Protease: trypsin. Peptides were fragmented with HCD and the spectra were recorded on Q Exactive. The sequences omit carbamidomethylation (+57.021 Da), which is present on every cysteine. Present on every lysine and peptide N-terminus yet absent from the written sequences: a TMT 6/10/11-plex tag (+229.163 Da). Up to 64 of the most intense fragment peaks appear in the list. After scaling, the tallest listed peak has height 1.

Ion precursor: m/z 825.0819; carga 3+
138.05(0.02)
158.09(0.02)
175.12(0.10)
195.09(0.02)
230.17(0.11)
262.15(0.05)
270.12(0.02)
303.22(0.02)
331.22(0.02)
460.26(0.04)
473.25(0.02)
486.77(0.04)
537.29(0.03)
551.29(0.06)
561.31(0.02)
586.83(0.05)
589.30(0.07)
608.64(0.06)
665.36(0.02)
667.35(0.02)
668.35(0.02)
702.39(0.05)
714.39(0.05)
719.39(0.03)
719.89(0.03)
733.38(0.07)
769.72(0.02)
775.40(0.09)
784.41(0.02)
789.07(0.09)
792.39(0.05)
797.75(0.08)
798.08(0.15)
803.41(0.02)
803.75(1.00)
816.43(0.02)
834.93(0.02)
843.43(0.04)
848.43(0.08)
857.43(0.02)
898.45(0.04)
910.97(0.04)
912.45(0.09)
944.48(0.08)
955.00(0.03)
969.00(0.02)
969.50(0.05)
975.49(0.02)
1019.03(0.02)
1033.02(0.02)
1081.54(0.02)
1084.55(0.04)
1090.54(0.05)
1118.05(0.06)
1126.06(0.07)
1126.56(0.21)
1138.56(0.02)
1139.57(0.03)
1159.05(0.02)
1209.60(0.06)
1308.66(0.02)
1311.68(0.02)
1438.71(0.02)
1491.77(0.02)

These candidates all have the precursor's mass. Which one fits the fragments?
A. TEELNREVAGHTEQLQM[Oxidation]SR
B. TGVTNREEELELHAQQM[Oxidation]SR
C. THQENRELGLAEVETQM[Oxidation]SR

A, which is TEELNREVAGHTEQLQM[Oxidation]SR. Matches among the b and y ions: 14 for A, 6 for B and 5 for C.

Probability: 0.99
Peak labels: 158.09: y_1-NH3; 175.12: y_1; 230.17: whole tag; 262.15: y_2; 303.22: a_1; 331.22: b_1; 460.26: b_2; 473.25: y_4-CH4SO; 486.77: b_6^2+; 551.29: b_7^2+; 561.31: a_3; 589.30: b_3; 702.39: b_4; 714.39: y_6-CH4SO; 733.38: b_11^2+; 775.40: b_12-NH3^2+; 803.75: precursor-CH4SO^3+; 816.43: b_5; 843.43: y_7-CH4SO; 848.43: b_13^2+; 912.45: b_14^2+; 944.48: y_8-CH4SO; 969.00: b_15^2+; 1033.02: b_16^2+; 1084.55: b_7-NH3; 1138.56: y_10-CH4SO; 1139.57: y_10-CH4SO isotope; 1209.60: y_11-CH4SO; 1308.66: y_12-CH4SO; 1311.68: b_10-NH3